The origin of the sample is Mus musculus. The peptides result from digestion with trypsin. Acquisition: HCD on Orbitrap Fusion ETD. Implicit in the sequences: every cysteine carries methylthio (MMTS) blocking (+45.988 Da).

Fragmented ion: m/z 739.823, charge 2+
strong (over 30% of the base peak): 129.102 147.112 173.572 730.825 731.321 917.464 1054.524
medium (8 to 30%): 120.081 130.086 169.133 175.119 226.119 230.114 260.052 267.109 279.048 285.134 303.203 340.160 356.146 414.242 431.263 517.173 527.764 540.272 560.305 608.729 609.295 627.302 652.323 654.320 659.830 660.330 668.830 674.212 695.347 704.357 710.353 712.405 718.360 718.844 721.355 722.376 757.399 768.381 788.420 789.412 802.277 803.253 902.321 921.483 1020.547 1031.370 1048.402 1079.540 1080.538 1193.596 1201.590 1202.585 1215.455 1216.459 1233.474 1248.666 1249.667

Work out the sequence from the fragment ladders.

With a charge of 2+, the precursor at m/z 739.823 amounts to 1477.631 Da as a neutral molecule.

y series, C-terminal end first, starting from the mass of water plus a proton (19.018):
y1 147.112: +128.094 = K
y? 303.203: +156.091 = maybe R, or G + V; order not shown
y? 431.263: +128.060 = Q
y? 560.305: +129.042 = E
y? 788.420: +228.115 = maybe D + L/I, or E + V; order not shown
y? 917.464: +129.044 = E
y? 1054.524: +137.060 = H
y? 1201.590: +147.066 = F
Subtract the last y ion from the whole peptide (MH+): 277.05 = maybe C(+45.99) + Q; order not shown

In the b series, reading runs from the N-terminus and begins at a proton (1.007):
b? 1048.402: +1047.395 = a gap of unknown composition
b? 1233.474: +185.072 = maybe A + N, or G + Q; order not shown
(MH+ - H2O) less the final b ion: 227.15 = maybe A + R, or K + V; order not shown

The complement of y 303.203 lies 57.03 from b 1233.474: G
The complement of y 147.112 lies 99.06 from b 1233.474: V

Partial sequence: [gap 277.05]FHE[gap 228.115]EQGVK.

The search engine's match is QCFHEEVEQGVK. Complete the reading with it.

QC[+45.9877] accounts for the 277.05 gap (calc. 277.055).
EV accounts for the 228.115 gap (calc. 228.111).
Calculated mass 1477.633 Da; observed 1477.631 Da.

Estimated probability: 0.99
Fragment annotation: y1 = 147.112 | y3 = 303.203 | y4 = 431.263 | y5 = 560.305 | y7 = 788.420 | y8 = 917.464 | y9 = 1054.524 | y9^2+ = 527.764 | y10 = 1201.590 | b8 = 1048.402 | b10 = 1233.474 | y1-H2O = 129.102 | y1-NH3 = 130.086 | y4-NH3 = 414.242 | b2-H2O = 260.052 | b5-NH3 = 674.212 | b6-H2O = 802.277 | b6-NH3 = 803.253 | b7-NH3 = 902.321 | b8-NH3 = 1031.370 | b10-H2O = 1215.455 | b10-NH3 = 1216.459 | b10-NH3^2+ = 608.729 | parent-H2O^2+ = 730.825 | parent-NH3^2+ = 731.321 | int HE = 267.109 | int FH = 285.134 | imm(F) = 120.081 | y10 iso1 = 1202.585